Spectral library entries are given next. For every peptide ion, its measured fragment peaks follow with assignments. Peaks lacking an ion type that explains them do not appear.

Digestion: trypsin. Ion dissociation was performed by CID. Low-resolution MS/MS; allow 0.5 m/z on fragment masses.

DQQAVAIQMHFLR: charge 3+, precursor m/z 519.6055
226.2(3)(b2-H2O) 244.1(8)(b2) 372.2(4)(b3) 426.2(3)(b4-NH3)
435.1(9)(y3) 436.1(1)(y3 13C) 443.2(5)(b4) 444.1(1)(b4 13C)
542.2(2)(b5) 558.0(48)(y9++) 572.3(6)(y4) 573.3(2)(y4 13C)
593.5(71)(y10++) 648.8(22)(y11-NH3++ or y11-H2O++) 657.5(100)(y11++) 703.4(5)(y5)
704.4(3)(y5 13C) 726.5(5)(b7) 831.4(4)(y6) 832.5(2)(y6 13C)
Probability: 99%

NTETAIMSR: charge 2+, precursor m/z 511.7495
175.1(7)(y1) 188.1(5)(a2) 199.1(6)(b2-NH3) 216.1(25)(b2)
262.2(16)(y2) 327.2(12)(b3-H2O) 345.2(9)(b3) 375.3(12)(y3-H2O)
506.3(12)(y4) 517.3(4)(b5) 559.4(7)(y5-H2O) 577.3(53)(y5)
578.3(9)(y5 13C) 612.4(11)(b6-H2O) 630.3(19)(b6) 660.4(4)(y6-H2O)
678.4(100)(y6) 679.4(14)(y6 13C) 743.4(5)(b7-H2O) 744.4(5)(b7-NH3)
789.4(13)(y7-H2O) 807.4(77)(y7) 808.5(18)(y7 13C)
Probability: 99%

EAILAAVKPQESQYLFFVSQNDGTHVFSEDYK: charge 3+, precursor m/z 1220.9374
569.3(13)(b6) 788.5(44)(y6) 789.5(23)(y6 13C) 887.5(11)(y7)
1024.5(20)(y8) 1025.5(11)(y8 13C) 1297.6(13)(y11) 1378.9(17)(b25-H2O++)
1388.2(42)(b25++) 1428.4(10)(b26-H2O++) 1433.4(79)(y24++) 1437.6(66)(b26++)
1497.6(72)(y25++) 1511.0(34)(b27++) 1547.0(19)(y26++) 1582.5(13)(y27++)
1617.9(14)(y28++) 1618.8(28)(b29++) 1626.7(41)(y14) 1627.8(47)(y14 13C)
1641.8(16)(b15) 1667.6(17)(b30-H2O++) 1676.7(100)(b30++) 1725.8(13)(y15)
1789.0(19)(b16)
Probability: 99%

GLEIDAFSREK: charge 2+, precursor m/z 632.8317
300.3(19)(b3) 369.3(11)(y6++) 413.4(6)(b4) 415.4(9)(y3-NH3)
426.8(8)(y7++) 432.3(8)(y3) 483.5(41)(y8++) 500.4(7)(a5)
501.4(14)(y4-H2O) 548.0(52)(y9++) 666.5(50)(y5) 667.5(12)(y5 13C)
719.4(6)(y6-H2O) 720.5(6)(y6-NH3) 737.5(92)(y6) 738.5(38)(y6 13C)
834.5(13)(y7-H2O) 852.5(100)(y7) 853.5(42)(y7 13C) 948.5(6)(y8-NH3)
965.5(36)(y8) 966.6(16)(y8 13C) 989.6(8)(b9) 1094.6(14)(y9)
1095.5(6)(y9 13C) 1118.6(23)(b10) 1119.7(9)(b10 13C)
Probability: 99%

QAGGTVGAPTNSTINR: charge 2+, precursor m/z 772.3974
289.2(2)(y2) 297.2(2)(b4-NH3) 397.3(3)(b5-H2O) 398.3(5)(b5-NH3)
496.3(8)(b6-H2O) 503.3(4)(y4) 514.3(4)(b6) 553.3(4)(b7-H2O)
554.2(9)(b7-NH3) 555.2(3)(b7-NH3 13C) 590.4(7)(y5) 591.4(2)(y5 13C)
624.4(14)(b8-H2O) 642.4(7)(b8) 643.3(3)(b8 13C) 644.3(4)(y13++)
884.5(3)(y8-H2O) 885.5(5)(y8-NH3) 902.5(100)(y8) 903.5(33)(y8 13C)
973.5(14)(y9) 974.5(6)(y9 13C) 1030.6(64)(y10) 1031.6(24)(y10 13C)
1129.6(11)(y11) 1130.6(4)(y11 13C) 1344.7(5)(y14) 1345.8(3)(y14 13C)
Probability: 99%

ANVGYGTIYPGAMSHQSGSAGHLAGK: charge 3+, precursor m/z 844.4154
342.3(7)(b4) 487.2(7)(b5-H2O) 488.3(12)(b5-NH3) 505.3(4)(b5)
525.3(5)(y5) 582.2(4)(y6) 586.3(29)(y18+++) 684.5(3)(y14++)
719.8(3)(y15++) 758.4(5)(b8-H2O) 759.4(5)(b8-NH3) 878.7(63)(y18++)
884.4(5)(y10) 935.2(35)(y19++) 985.8(23)(y20++) 1005.2(13)(y21-H2O++)
1014.3(100)(y21++) 1095.8(21)(y22++) 1115.3(12)(y23-H2O++) 1124.3(65)(y23++)
1236.5(4)(y13)
Probability: 90%